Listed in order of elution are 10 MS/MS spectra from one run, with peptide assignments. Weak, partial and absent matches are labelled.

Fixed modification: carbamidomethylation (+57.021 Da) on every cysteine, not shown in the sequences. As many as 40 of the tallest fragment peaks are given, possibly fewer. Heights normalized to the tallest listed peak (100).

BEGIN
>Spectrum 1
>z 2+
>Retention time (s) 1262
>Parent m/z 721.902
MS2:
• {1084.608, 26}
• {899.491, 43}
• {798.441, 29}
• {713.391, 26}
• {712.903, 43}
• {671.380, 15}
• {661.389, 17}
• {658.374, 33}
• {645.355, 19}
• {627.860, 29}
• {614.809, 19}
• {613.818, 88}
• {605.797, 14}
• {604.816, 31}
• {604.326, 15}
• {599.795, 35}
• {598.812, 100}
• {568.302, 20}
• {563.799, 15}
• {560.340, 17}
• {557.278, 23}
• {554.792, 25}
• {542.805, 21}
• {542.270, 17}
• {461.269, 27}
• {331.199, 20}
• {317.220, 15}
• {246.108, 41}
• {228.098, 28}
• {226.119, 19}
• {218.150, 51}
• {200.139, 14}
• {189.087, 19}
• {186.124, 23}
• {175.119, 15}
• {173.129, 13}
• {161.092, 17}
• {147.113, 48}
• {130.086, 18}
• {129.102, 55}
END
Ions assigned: 129.102: y(1)-H2O | 218.150: y(2) | 147.113: y(1) | 712.903: precursor-H2O^2 | 899.491: y(9) | 246.108: b(3) | 604.816: b(13)-NH3^2 | 798.441: y(8) | 627.860: y(13)^2 | 228.098: b(3)-H2O | 461.269: y(5) | 713.391: precursor-NH3^2 | 1084.608: y(11) | 554.792: b(12)-H2O^2 | 186.124: int. GK | 542.805: y(11)^2 | 331.199: y(7)^2 | 189.087: b(2) | 645.355: b(7) | 130.086: y(1)-NH3 | 661.389: y(7) | 560.340: y(6) | 161.092: a(2) | 563.799: b(12)^2 | 671.380: y(14)^2 | 317.220: y(3) | 604.326: b(13)-H2O^2 | 200.139: y(2)-H2O
Potential peptides:
#1 TSGLGKTHTVGSVAK - 99%
Modifications: none; Matched intensity: 65%; Measured neutral mass: 1441.789 Da

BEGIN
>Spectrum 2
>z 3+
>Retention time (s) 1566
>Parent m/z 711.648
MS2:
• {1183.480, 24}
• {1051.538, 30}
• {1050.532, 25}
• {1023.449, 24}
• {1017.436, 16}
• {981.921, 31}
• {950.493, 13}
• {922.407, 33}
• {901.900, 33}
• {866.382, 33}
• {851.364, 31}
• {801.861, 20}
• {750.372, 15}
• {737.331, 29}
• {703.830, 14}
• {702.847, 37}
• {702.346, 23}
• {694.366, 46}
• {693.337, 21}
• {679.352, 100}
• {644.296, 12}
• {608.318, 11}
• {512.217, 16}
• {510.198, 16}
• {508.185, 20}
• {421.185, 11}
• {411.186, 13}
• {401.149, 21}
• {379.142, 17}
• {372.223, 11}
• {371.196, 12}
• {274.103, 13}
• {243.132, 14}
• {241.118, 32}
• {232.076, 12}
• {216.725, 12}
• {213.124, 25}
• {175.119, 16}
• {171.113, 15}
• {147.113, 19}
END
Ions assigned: 901.900: y(15)^2 | 866.382: y(14)^2 | 981.921: y(16)^2 | 801.861: y(13)^2 | 147.113: y(1) | 1017.436: y(17)^2 | 171.113: b(2) | 644.296: y(11)^2
Potential peptides:
#1 VACAEEWQESRTEGEHSK - 90%
Modifications: only the fixed ones; Matched intensity: 19%; Measured neutral mass: 2131.922 Da

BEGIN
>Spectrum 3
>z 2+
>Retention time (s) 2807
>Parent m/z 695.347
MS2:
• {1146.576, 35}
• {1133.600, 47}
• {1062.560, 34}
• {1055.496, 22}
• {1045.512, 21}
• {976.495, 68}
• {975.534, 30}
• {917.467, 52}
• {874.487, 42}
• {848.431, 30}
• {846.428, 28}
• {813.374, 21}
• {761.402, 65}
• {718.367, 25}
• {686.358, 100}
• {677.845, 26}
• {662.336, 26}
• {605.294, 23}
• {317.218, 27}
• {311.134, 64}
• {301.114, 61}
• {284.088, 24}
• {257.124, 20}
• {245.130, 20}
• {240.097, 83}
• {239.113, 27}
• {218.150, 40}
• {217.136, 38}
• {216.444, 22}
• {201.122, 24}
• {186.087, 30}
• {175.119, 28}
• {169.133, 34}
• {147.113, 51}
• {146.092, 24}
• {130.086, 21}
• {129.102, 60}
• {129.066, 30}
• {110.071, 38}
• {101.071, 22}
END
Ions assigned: 976.495: y(10) | 761.402: y(7) | 301.114: b(3) | 129.102: y(1)-H2O | 147.113: y(1) | 848.431: y(8) | 186.087: b(2) | 662.336: y(6) | 284.088: b(3)-NH3 | 101.071: Q immonium | 130.086: y(1)-NH3
Potential peptides:
#1 GQDLGASVGDTIEK - 99%
Modifications: none; Matched intensity: 31%; Measured neutral mass: 1388.679 Da
Likely co-fragmented peptide: QQASTLSDIEVAK, charge 2, m/z 695.36; its peaks: 218.150: y(2) | 257.124: b(2) | 317.218: y(3) | 874.487: y(8) | 975.534: y(9) | 1062.560: y(10) | 1133.600: y(11)

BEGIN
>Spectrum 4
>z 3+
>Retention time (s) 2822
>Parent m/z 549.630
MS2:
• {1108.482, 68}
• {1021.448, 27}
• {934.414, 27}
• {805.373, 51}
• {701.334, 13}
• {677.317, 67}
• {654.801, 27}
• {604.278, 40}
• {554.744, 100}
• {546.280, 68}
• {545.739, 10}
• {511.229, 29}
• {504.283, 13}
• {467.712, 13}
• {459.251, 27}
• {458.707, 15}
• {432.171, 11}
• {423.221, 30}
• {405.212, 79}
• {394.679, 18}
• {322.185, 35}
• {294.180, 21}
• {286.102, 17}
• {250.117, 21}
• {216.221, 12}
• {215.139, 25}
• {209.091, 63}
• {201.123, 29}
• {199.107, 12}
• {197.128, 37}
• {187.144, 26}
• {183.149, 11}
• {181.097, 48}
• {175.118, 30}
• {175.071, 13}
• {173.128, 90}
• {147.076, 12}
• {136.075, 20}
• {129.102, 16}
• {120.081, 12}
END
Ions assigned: 250.117: a(2) | 136.075: Y immonium | 129.102: y(1)-H2O | 120.081: F immonium
Potential peptides:
#1 NYLGGFALSVAHNRK - 60%
Measured neutral mass: 1645.868 Da
Likely co-fragmented peptide: EPITVSSEQMSHFR, charge 3, m/z 549.93; its peaks: 175.118: y(1) | 322.185: y(2) | 546.280: y(4) | 677.317: y(5) | 805.373: y(6) | 934.414: y(7) | 1021.448: y(8) | 1108.482: y(9)

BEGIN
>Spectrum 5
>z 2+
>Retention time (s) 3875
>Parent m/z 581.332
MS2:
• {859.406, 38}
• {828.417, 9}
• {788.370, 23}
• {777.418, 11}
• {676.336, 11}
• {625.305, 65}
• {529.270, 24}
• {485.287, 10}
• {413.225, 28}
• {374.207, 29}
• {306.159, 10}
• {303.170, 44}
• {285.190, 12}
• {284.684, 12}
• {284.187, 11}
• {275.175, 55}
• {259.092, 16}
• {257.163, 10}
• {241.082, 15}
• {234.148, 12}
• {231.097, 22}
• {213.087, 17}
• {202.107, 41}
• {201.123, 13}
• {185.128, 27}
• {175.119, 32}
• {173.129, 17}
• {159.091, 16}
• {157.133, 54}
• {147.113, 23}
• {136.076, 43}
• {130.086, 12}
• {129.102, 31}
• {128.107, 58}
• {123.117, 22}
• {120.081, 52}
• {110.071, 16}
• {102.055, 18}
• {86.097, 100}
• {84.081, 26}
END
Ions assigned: 86.097: L/I immonium | 157.133: a(2) | 129.102: y(1)-H2O | 185.128: b(2) | 84.081: K-NH3 immonium | 147.113: y(1) | 102.055: E immonium | 130.086: y(1)-NH3 | 777.418: y(6)
Potential peptides:
#1 ALSLEM(ox)IQLK - 90%
Modifications: oxidation on M6; Matched intensity: 28%; Measured neutral mass: 1160.649 Da

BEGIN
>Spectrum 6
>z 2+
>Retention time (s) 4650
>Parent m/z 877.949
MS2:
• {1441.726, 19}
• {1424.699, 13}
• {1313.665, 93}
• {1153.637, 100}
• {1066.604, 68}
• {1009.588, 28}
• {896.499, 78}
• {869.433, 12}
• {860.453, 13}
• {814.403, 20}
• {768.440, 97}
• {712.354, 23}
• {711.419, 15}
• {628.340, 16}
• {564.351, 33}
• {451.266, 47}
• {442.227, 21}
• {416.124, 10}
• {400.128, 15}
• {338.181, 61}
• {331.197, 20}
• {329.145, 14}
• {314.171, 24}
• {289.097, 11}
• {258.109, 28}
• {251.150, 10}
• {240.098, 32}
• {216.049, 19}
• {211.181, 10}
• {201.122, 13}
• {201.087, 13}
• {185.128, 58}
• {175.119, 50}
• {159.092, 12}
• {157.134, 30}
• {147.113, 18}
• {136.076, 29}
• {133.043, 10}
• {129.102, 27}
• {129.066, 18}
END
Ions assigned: 1153.637: y(10) | 768.440: y(6) | 1313.665: y(11) | 896.499: y(7) | 1066.604: y(9) | 338.181: y(2) | 185.128: b(2) | 175.119: y(1) | 451.266: y(3) | 564.351: y(4) | 240.098: int. EQ-H2O | 157.134: a(2) | 136.076: Y immonium | 258.109: int. EQ | 1009.588: y(8) | 314.171: b(3) | 712.354: y(12)-H2O^2 | 442.227: b(4) | 1441.726: y(12) | 711.419: y(5) | 329.145: int. AEQ | 1424.699: y(12)-NH3 | 201.087: int. AE | 869.433: precursor-NH3^2 | 289.097: int. QC | 133.043: C(cam) immonium
Potential peptides:
#1 LAEQCSGLQGFLIYR - 99%
Modifications: only the fixed ones; Matched intensity: 82%; Measured neutral mass: 1753.883 Da

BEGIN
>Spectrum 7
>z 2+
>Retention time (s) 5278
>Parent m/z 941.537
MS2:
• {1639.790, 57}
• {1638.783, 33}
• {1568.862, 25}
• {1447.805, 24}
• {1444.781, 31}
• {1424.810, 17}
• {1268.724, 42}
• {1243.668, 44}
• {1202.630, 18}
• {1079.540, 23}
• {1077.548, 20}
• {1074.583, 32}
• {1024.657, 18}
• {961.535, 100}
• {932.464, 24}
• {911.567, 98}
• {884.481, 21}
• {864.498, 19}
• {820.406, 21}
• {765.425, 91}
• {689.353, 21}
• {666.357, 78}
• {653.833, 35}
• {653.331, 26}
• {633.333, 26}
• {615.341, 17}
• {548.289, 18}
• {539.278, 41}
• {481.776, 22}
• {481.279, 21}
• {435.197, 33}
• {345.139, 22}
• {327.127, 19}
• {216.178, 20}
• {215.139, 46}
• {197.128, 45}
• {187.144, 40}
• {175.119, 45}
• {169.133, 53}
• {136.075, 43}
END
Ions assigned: 911.567: y(8) | 215.139: b(2) | 175.119: y(1) | 197.128: b(2)-H2O | 1268.724: y(11) | 187.144: a(2) | 1568.862: y(15) | 1024.657: y(9) | 1424.810: y(13)
Potential peptides:
#1 TLVGSGVDELPSNILLVR - 90%
Modifications: none; Matched intensity: 26%; Measured neutral mass: 1881.059 Da

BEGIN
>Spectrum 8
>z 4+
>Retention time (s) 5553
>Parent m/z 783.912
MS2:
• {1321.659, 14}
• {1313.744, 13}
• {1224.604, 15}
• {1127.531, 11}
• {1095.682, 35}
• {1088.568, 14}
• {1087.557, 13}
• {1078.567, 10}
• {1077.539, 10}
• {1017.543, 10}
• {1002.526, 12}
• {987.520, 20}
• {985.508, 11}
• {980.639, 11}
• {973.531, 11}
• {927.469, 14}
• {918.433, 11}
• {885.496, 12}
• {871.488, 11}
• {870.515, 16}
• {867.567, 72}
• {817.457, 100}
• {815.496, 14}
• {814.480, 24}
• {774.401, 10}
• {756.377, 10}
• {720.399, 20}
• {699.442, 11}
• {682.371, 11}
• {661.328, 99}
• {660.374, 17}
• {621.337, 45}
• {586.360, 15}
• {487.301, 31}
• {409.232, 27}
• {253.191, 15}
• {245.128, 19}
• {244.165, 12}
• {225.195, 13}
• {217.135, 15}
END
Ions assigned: 817.457: y(7) | 621.337: y(5) | 409.232: y(7)^2 | 720.399: y(6) | 660.374: b(6) | 870.515: b(8) | 1002.526: y(9) | 985.508: y(9)-NH3
Potential peptides:
#1 GLVDKFPLFTAVYKVCYEGQPVGEFIR - 60%
Measured neutral mass: 3131.619 Da

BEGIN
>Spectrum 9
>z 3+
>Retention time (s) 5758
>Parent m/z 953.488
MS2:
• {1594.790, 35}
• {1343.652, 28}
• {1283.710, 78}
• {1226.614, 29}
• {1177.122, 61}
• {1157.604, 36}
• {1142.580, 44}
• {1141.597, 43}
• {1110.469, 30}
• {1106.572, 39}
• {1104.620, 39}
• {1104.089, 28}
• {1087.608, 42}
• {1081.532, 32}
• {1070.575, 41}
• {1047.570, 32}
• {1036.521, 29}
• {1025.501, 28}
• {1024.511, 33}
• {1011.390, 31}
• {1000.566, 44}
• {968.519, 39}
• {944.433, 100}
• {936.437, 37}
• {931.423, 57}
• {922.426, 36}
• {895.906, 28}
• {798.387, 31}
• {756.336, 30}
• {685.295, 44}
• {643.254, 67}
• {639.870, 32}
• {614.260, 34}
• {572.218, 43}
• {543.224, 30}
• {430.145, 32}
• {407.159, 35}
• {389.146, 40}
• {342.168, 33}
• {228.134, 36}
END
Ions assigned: 1177.122: y(21)^2 | 1141.597: y(20)^2 | 1070.575: y(10) | 389.146: b(4)-H2O | 1157.604: y(11) | 407.159: b(4) | 1594.790: y(14)
Potential peptides:
#1 SATM(ox)VAAYLIQVHNWSPEEAIEAIAK - 60%
Measured neutral mass: 2857.442 Da

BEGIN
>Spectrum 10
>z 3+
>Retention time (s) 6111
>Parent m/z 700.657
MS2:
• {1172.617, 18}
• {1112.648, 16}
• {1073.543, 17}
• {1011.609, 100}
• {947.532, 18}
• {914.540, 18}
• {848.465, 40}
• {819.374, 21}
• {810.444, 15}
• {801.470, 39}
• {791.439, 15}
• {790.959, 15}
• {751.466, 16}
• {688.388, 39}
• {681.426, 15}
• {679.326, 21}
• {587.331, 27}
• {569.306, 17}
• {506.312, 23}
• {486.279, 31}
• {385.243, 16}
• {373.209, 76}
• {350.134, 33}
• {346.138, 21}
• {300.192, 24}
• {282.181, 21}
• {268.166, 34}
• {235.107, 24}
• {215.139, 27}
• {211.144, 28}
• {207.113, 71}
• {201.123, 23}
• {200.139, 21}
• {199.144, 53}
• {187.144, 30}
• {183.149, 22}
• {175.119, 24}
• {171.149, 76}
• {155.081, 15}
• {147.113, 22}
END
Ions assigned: 207.113: a(2) | 350.134: b(3) | 235.107: b(2) | 147.113: y(1) | 819.374: y(14)^2 | 791.439: y(7)
Potential peptides:
#1 SFDIFCDVGHMALDTLMK - 90%
Modifications: only the fixed ones; Matched intensity: 16%; Measured neutral mass: 2098.949 Da

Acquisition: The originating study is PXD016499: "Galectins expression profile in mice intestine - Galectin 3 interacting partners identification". The biological source of the sample is Mus musculus. Conditions of this sample: strain: C57BL/6; material: jejunum enterocytes. Digested with trypsin. Note that fragmentation was by HCD.